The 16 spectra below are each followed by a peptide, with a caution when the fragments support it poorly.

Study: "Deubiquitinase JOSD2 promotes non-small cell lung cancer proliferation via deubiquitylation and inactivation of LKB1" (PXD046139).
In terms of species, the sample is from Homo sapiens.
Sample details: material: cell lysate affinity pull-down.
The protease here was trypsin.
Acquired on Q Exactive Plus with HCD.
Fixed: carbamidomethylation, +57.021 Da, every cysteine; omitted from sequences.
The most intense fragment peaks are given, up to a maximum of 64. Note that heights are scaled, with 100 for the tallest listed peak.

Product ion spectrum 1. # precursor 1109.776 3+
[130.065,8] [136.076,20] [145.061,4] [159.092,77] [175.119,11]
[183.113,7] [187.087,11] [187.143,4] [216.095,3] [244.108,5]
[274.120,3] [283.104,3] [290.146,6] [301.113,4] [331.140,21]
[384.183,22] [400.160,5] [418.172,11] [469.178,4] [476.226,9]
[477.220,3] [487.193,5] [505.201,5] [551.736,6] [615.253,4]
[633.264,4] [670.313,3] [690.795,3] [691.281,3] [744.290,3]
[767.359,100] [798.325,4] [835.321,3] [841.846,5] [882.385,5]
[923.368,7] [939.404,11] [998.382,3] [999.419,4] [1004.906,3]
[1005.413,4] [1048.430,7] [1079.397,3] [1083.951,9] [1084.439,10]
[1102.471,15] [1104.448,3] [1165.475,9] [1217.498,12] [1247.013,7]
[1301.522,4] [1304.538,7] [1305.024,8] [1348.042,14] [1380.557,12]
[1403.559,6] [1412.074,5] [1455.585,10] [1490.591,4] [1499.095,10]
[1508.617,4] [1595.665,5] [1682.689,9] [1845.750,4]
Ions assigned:
136.076,imm. Y
145.061,b2
159.092,imm. W
175.119,y1
244.108,int(GW)
274.120,int(WS)
290.146,y2
331.140,b3
384.183,y6 2+
400.160,b4-H2O
418.172,b4
476.226,y3
487.193,b5-H2O
505.201,b5
551.736,y9 2+
615.253,b6-H2O
633.264,b6
670.313,y5
767.359,y6
798.325,y13 2+
835.321,b8
841.846,y14 2+
882.385,y7
923.368,y15 2+
939.404,y8
998.382,b9
1004.906,y16 2+
1005.413,y16 2+ 13C
1048.430,y17 2+
1083.951,y18 2+
1102.471,y9
1165.475,y19 2+
1217.498,y10
1247.013,y20 2+
1301.522,b12-H2O
1304.538,y21 2+
1348.042,y22 2+
1380.557,y11
1403.559,y23-NH3 2+
1412.074,y23 2+
1455.585,y24 2+
1490.591,y12-H2O
1499.095,y25 2+
1508.617,y12
1595.665,y13
1682.689,y14
1845.750,y15
Match: SGWSSQSDYYASYYSSQYDYGDPGHWDR (confident)
Molecular formula: C149H187N37O52
Matched intensity: 86%
Backbone bonds with an ion: 25 of 27

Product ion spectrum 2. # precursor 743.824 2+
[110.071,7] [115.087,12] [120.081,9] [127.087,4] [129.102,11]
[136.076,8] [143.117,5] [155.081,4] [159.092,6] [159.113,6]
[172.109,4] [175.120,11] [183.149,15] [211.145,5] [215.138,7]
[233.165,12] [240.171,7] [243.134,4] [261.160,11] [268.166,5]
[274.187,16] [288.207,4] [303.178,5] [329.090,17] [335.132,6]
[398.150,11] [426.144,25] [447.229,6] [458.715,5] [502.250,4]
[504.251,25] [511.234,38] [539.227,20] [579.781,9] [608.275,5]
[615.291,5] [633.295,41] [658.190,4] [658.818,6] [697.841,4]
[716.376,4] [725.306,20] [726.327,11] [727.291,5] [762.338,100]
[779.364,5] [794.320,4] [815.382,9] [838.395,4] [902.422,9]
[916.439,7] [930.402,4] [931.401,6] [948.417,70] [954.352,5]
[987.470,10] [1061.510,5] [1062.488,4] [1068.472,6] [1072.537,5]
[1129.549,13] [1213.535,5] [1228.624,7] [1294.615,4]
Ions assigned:
127.087,int(GP-CO)
155.081,int(GP)
159.092,imm. W
175.120,y1
183.149,int(PL-CO)
211.145,int(PL)
268.166,int(GPL)
303.178,y3
329.090,b3
398.150,a4
426.144,b4
447.229,y5
504.251,y6
511.234,a5
539.227,b5
579.781,y11 2+
615.291,y7-H2O
633.295,y7
725.306,b6
762.338,y8
930.402,y9-H2O
948.417,y9
1061.510,y10
Match: [Gln->pyro-Glu]-QCGPLWEEGGSGAR (confident)
Molecular formula: C62H91N19O22S
Matched intensity: 62%
Backbone bonds with an ion: 9 of 13

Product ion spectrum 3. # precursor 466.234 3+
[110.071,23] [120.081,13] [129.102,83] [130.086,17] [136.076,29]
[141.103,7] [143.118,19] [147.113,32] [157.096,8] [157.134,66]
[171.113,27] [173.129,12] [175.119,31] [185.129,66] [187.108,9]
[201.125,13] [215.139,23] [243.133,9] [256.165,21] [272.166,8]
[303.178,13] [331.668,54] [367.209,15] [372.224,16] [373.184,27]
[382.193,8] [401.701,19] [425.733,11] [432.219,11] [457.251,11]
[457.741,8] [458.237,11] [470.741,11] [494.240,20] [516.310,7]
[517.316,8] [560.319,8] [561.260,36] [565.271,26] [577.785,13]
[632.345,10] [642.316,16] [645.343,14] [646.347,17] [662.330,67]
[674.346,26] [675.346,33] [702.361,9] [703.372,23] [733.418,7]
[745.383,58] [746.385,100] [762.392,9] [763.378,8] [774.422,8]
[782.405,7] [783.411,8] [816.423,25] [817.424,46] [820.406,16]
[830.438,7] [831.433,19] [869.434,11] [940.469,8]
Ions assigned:
110.071,imm. H
129.102,y1-H2O
130.086,y1-NH3
147.113,y1
215.139,a2
243.133,b2
372.224,y3
470.741,y8 2+
577.785,y10 2+
642.316,y11 2+
645.343,y5
782.405,y6
869.434,y7
940.469,y8
Match: IEDVASHCLPQK (fairly confident)
Molecular formula: C59H97N17O20S
Matched intensity: 20%
Backbone bonds with an ion: 8 of 11

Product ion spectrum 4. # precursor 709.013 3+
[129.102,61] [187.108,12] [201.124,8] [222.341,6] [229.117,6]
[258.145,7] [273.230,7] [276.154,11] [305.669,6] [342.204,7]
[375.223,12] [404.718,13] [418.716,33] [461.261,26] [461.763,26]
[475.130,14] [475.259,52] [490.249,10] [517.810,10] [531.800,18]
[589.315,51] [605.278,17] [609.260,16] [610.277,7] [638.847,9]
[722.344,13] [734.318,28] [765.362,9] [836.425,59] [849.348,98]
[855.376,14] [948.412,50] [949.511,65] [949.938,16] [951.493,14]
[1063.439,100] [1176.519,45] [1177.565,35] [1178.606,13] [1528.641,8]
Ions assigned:
129.102,y1-H2O
201.124,int(LD-CO)
229.117,int(LD)
258.145,y2-H2O
276.154,y2
342.204,int(ILD)
375.223,y3
418.716,b8 2+
475.130,int(DEDD)
475.259,b9 2+
490.249,y4
531.800,b10 2+
589.315,b11 2+
605.278,y5
638.847,b12 2+
734.318,y6
836.425,b8
849.348,y7
948.412,y8
949.511,b9
1063.439,y9
1176.519,y10
Match: VKLDHDGAILDVDEDDVEK (confident)
Molecular formula: C90H145N23O36
Matched intensity: 75%
Backbone bonds with an ion: 10 of 18

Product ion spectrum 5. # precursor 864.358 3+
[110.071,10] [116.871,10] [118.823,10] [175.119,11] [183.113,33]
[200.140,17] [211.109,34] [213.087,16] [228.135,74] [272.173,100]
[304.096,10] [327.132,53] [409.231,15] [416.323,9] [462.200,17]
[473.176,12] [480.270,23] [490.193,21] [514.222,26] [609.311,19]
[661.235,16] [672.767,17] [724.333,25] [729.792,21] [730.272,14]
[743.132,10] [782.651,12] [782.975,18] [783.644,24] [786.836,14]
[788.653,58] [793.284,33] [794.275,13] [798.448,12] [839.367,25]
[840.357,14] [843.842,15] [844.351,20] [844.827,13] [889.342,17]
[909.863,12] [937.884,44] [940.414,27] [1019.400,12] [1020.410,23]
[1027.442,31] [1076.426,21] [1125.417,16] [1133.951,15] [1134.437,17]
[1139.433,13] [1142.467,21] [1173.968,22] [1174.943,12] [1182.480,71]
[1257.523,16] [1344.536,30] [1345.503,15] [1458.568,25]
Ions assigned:
110.071,imm. H
175.119,y1
200.140,a2
211.109,b2-NH3
213.087,int(PD)
228.135,b2
272.173,y2
304.096,int(GMD)
327.132,int(NPD)
409.231,y3
462.200,y8-NH3 2+
480.270,y4
490.193,int(PDNY)
514.222,y9 2+
609.311,y5
672.767,y12 2+
724.333,y6
729.792,y13 2+
788.653,y21 3+
839.367,y7
843.842,y15 2+
844.351,y15 2+ 13C
937.884,y17 2+
940.414,y8
1019.400,y18 2+
1020.410,b9
1027.442,y9
1076.426,y19 2+
1125.417,y20-NH3 2+
1133.951,y20 2+
1142.467,y10
1173.968,y21-NH3 2+
1182.480,y21 2+
1344.536,y12
1458.568,y13
Match: INPDNYGMDLNSDDSTDDEAHPR (confident)
Molecular formula: C104H155N31O45S
Matched intensity: 73%
Backbone bonds with an ion: 19 of 22

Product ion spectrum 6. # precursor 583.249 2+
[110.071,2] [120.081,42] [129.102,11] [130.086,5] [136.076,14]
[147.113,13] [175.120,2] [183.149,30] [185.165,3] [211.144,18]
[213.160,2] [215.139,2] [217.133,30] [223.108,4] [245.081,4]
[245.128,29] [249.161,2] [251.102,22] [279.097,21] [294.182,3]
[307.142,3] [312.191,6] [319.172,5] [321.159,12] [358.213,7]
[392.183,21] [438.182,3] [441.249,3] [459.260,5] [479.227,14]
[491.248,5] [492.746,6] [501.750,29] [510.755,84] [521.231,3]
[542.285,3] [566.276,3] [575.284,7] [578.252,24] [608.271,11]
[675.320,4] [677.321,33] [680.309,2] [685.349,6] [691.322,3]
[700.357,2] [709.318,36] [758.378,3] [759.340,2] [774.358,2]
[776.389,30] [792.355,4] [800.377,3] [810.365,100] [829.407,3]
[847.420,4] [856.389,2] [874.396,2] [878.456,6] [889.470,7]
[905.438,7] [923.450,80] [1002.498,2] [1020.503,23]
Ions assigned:
129.102,y1-H2O
130.086,y1-NH3
147.113,y1
307.142,y2
438.182,y3
680.309,y5
Match: [Acetyl]-ADEQEIMCK (fairly confident)
Molecular formula: C46H76N12O19S2
Matched intensity: 4%
Backbone bonds with an ion: 4 of 8

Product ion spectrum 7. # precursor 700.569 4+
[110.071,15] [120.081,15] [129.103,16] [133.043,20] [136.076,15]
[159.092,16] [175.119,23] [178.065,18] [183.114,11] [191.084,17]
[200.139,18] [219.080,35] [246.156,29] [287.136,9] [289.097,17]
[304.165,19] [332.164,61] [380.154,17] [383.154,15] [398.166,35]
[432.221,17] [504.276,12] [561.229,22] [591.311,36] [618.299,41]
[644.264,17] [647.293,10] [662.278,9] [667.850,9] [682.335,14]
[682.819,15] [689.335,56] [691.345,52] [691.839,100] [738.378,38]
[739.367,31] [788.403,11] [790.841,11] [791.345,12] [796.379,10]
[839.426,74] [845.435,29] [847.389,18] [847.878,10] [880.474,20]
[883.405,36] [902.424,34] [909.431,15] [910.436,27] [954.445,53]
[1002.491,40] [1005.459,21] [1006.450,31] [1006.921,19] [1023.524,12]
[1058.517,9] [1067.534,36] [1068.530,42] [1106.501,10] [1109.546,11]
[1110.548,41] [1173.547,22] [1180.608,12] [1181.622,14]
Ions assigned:
110.071,imm. H
120.081,imm. F
133.043,imm. C(cam)
159.092,imm. W
175.119,y1
246.156,y2
383.154,b3
432.221,y4
618.299,y5
689.335,y6
788.403,y7
790.841,b13 2+
791.345,b13 2+ 13C
845.435,y8
847.389,b14 2+
1005.459,y9
1006.450,b17 2+
1106.501,y10
Match: HMNNHEGVKPFECLTCGVAWADAR (fairly confident)
Molecular formula: C119H179N37O36S3
Matched intensity: 25%
Backbone bonds with an ion: 11 of 23

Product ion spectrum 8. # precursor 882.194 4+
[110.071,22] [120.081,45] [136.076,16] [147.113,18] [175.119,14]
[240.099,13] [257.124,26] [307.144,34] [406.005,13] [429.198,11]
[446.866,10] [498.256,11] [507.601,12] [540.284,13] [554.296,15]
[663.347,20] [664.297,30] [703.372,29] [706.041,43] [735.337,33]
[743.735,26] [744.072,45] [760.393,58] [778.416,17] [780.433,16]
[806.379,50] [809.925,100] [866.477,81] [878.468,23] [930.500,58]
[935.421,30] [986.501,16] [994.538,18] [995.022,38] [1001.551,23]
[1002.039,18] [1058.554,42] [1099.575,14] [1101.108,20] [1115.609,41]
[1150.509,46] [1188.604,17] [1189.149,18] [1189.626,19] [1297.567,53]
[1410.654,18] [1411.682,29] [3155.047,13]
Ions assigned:
110.071,imm. H
120.081,imm. F
147.113,y1
257.124,int(QQ)
307.144,y2
429.198,int(ADEI)
540.284,b14 3+
554.296,b9 2+
663.347,b17 3+
664.297,y5
703.372,b12 2+
706.041,b18 3+
735.337,y6
743.735,b19 3+
744.072,b19 3+ 13C
760.393,b13 2+
806.379,y7
809.925,b14 2+
866.477,b15 2+
930.500,b16 2+
935.421,y8
994.538,b17 2+
1058.554,b18 2+
1150.509,y10
1297.567,y11
1410.654,y12
Match: QRLELCAVHALNNVLQQQLFSQEAADEICK (confident)
Molecular formula: C150H245N45O49S2
Matched intensity: 70%
Backbone bonds with an ion: 16 of 29

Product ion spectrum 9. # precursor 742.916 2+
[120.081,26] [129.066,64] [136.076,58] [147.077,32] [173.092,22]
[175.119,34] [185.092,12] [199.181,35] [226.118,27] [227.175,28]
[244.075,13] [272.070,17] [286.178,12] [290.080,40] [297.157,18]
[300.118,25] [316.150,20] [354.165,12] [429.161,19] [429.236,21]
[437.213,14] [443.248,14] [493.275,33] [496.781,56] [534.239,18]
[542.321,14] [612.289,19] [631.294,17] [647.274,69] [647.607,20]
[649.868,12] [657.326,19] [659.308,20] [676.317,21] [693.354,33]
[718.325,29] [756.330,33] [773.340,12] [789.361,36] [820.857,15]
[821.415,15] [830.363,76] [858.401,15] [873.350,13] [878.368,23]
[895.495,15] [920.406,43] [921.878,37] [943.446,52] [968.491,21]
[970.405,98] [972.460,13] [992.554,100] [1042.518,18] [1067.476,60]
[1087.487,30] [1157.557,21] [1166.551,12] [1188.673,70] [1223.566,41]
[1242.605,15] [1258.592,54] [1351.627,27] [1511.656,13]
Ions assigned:
175.119,y1
297.157,b3
493.275,b5
496.781,y10 2+
649.868,y13-H2O 2+
895.495,y9
992.554,y10
1188.673,y12
Match: APQPVPPGVGELPAR (fairly confident)
Molecular formula: C67H109N19O19
Matched intensity: 18%
Backbone bonds with an ion: 4 of 14

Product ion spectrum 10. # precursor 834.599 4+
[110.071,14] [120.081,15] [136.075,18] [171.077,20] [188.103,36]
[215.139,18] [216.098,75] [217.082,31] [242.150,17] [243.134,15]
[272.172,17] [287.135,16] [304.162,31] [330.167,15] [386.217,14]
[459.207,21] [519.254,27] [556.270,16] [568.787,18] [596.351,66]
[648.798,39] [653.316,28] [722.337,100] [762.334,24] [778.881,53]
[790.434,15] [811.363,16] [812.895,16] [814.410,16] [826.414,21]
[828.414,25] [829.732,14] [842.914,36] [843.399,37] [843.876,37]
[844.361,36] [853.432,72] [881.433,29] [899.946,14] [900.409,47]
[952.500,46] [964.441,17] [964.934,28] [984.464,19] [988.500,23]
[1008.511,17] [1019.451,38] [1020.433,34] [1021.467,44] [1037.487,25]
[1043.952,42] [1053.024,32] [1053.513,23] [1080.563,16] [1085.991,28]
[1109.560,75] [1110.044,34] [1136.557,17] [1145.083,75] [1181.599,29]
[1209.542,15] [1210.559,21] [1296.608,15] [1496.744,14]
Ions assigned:
110.071,imm. H
120.081,imm. F
217.082,a2
272.172,y2
330.167,int(TDL)
386.217,y3
519.254,y9 2+
568.787,y10 2+
596.351,y5
648.798,y11 2+
722.337,y12 2+
778.881,y13 2+
790.434,y7
842.914,y14 2+
1037.487,y9
1136.557,y10
1296.608,y11
Match: EDEESNEGDSDDTDLQIFCVSCGHPINPR (fairly confident)
Molecular formula: C134H203N39O57S2
Matched intensity: 27%
Backbone bonds with an ion: 10 of 28

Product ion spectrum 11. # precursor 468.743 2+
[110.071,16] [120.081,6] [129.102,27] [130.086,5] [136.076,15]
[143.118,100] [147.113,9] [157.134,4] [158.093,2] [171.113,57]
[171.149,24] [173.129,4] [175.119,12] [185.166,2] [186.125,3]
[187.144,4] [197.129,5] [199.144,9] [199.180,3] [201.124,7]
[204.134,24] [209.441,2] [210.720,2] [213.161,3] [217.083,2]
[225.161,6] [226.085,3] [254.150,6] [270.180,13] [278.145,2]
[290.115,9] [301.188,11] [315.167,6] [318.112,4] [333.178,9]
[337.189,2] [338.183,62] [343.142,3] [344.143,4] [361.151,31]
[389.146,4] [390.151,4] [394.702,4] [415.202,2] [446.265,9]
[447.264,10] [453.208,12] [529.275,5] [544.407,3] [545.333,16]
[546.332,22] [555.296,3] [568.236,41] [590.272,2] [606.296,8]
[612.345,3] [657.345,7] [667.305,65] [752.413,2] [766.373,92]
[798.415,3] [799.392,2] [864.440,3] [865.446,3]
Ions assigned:
136.076,imm. Y
143.118,a2
158.093,y1-NH3
171.113,b2
171.149,int(VV-CO)
175.119,y1
199.144,int(VV)
270.180,b3
338.183,y2
453.208,y3
568.236,y4
667.305,y5
766.373,y6
865.446,y7
Match: AVVVDDYR (confident)
Molecular formula: C41H65N11O14
Matched intensity: 60%
Backbone bonds with an ion: 7 of 7

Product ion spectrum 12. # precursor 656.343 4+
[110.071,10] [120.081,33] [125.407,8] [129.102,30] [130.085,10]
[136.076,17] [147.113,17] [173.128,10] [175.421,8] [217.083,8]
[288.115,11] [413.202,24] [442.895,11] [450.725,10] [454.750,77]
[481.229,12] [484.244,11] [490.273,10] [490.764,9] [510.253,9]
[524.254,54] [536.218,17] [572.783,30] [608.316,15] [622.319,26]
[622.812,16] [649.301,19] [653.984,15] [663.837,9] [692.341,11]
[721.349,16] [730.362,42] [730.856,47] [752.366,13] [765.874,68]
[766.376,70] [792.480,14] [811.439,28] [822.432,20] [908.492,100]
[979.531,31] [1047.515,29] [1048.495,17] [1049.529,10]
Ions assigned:
110.071,imm. H
120.081,imm. F
129.102,y1-H2O
130.085,y1-NH3
136.076,imm. Y
147.113,y1
217.083,int(TD)
413.202,int(PVTD)
450.725,b8 2+
454.750,y8 2+
484.244,int(PVTDA)
490.273,y9 2+
524.254,b9 2+
536.218,int(PGYSM)
572.783,b10 2+
622.319,b11 2+
649.301,int(PGYSMI)
663.837,b12-H2O 2+
721.349,b13-H2O 2+
730.362,b13 2+
765.874,b14 2+
766.376,b14 2+ 13C
811.439,y7
908.492,y8
979.531,y9
1047.515,b9
Match: KDPHGFFAFPVTDAIAPGYSMIIK (fairly confident)
Molecular formula: C125H184N28O32S
Matched intensity: 75%
Backbone bonds with an ion: 10 of 23

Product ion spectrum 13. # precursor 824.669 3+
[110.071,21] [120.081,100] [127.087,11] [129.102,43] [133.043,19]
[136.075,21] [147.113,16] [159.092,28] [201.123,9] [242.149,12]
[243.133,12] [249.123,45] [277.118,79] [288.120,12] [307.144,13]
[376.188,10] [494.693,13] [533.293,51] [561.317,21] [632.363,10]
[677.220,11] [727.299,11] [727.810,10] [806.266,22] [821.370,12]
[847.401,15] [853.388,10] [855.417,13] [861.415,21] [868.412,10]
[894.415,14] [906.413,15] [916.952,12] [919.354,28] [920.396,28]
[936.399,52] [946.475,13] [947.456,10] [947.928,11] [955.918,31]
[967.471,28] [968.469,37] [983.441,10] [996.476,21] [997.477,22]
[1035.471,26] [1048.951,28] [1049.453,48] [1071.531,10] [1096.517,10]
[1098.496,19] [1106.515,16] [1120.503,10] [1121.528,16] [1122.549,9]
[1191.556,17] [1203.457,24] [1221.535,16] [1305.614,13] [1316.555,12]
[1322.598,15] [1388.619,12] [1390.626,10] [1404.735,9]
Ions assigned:
129.102,y1-H2O
133.043,imm. C(cam)
147.113,y1
677.220,b6
806.266,b7
821.370,y7
919.354,b8
936.399,y8
1035.471,y9
1106.515,y10
1221.535,y11
1322.598,y12
Match: DPDMAM[Oxidation]EICATDAVDDMEEGLK (tentative) / DPDM[Oxidation]AMEICATDAVDDMEEGLK (tentative)

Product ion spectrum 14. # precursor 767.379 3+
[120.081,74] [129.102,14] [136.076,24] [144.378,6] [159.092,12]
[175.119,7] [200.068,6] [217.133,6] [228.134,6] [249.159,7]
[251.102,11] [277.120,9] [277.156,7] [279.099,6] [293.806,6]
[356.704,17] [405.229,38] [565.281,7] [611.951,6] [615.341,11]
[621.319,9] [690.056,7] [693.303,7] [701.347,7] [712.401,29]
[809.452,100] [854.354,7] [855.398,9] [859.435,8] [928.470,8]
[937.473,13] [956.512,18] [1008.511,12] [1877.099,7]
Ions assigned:
120.081,imm. F
136.076,imm. Y
175.119,y1
249.159,a2
251.102,int(YS)
277.120,int(FE)
277.156,b2
356.704,y6 2+
405.229,y7 2+
615.341,y5
621.319,b6
712.401,y6
809.452,y7
956.512,y8
Match: LYSSAVFGDFEQFPPPEITR (fairly confident)
Molecular formula: C108H154N24O32
Matched intensity: 69%
Backbone bonds with an ion: 7 of 19

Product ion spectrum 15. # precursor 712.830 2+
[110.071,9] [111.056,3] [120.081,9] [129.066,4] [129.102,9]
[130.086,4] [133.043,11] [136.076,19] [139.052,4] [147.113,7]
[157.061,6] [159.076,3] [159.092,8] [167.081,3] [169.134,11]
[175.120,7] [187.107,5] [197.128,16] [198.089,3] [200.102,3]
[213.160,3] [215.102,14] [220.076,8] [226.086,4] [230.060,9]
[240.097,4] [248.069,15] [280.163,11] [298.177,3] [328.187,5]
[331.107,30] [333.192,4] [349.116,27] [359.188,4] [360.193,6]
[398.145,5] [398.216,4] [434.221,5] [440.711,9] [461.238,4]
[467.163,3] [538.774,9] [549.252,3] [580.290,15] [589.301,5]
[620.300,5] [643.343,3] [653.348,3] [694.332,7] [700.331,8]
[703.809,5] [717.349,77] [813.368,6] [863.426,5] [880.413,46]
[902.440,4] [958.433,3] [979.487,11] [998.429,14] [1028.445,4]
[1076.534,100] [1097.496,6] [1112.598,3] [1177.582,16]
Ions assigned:
133.043,a1
136.076,imm. Y
159.092,imm. W
169.134,int(PV-CO)
175.120,y1
197.128,int(PV)
220.076,a2
230.060,b2-H2O
248.069,b2
298.177,int(TPV)
331.107,b3-H2O
349.116,b3
360.193,int(PVY)
434.221,y3
440.711,y6 2+
461.238,int(TPVY)
538.774,y8 2+
580.290,y9-H2O 2+
589.301,y9 2+
620.300,y4
700.331,y5-NH3
703.809,precursor-H2O 2+
717.349,y5
880.413,y6
979.487,y7
1076.534,y8
1177.582,y9
Match: CSTPVYPWMQR (fairly confident)
Molecular formula: C63H93N17O17S2
Matched intensity: 71%
Backbone bonds with an ion: 8 of 10

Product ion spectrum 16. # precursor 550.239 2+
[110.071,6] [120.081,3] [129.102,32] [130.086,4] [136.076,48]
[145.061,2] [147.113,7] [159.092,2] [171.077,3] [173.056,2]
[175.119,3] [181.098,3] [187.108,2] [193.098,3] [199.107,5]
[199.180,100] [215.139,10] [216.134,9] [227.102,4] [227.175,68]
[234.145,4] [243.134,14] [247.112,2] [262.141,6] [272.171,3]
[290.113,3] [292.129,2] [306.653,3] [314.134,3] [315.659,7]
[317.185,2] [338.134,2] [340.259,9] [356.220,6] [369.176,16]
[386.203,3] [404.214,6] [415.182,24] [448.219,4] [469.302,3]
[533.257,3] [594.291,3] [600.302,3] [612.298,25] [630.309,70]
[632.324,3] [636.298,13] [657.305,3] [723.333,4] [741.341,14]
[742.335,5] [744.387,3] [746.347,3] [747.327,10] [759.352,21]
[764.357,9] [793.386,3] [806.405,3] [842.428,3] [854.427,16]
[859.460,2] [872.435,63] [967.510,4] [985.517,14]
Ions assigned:
129.102,y1-H2O
130.086,y1-NH3
136.076,imm. Y
145.061,a2
147.113,y1
159.092,imm. W
173.056,b2
262.141,y2
448.219,y3
636.298,y5
746.347,y6-H2O
747.327,y6-NH3
764.357,y6
Match: DGYQSTWDK (fairly confident)
Molecular formula: C48H66N12O18
Matched intensity: 19%
Backbone bonds with an ion: 6 of 8